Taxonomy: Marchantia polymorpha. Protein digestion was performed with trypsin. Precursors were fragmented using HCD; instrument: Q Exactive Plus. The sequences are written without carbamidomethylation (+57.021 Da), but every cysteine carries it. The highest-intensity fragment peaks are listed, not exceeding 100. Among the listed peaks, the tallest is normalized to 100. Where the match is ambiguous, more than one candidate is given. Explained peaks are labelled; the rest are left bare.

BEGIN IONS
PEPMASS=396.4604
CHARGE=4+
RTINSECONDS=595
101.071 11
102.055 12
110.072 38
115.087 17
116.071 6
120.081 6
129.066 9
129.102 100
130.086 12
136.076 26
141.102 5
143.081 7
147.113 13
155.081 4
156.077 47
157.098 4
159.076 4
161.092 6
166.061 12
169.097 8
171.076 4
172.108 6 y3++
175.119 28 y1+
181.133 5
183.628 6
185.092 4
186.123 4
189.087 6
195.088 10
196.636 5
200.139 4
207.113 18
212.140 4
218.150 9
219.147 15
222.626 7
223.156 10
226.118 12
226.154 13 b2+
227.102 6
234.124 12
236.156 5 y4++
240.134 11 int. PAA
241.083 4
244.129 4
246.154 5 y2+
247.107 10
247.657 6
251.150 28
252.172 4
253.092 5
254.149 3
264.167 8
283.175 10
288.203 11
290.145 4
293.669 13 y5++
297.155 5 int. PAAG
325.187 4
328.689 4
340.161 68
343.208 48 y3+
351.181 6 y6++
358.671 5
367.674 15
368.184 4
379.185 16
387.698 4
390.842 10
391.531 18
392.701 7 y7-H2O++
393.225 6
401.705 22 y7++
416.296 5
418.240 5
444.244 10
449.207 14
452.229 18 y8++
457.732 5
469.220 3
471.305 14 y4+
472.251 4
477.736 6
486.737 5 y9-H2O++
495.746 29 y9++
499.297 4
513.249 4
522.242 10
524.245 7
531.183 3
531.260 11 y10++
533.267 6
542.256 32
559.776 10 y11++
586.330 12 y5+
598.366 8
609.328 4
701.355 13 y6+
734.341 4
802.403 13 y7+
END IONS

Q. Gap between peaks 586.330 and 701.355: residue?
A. The gap is 115.025, which matches aspartate (D), residue mass 115.027.

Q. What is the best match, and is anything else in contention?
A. PKPAAGASTTDDKPAR
Est. probability: 0.99

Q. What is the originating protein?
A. Translation initiation factor IF-2, chloroplastic (AXG93_2189s1110, A0A176WQT9), residues 339 to 354.

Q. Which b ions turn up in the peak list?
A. b2.

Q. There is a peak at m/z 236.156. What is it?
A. The m/z 236.156 peak is y4++, meaning the last 4 residues (KPAR), charge 2+.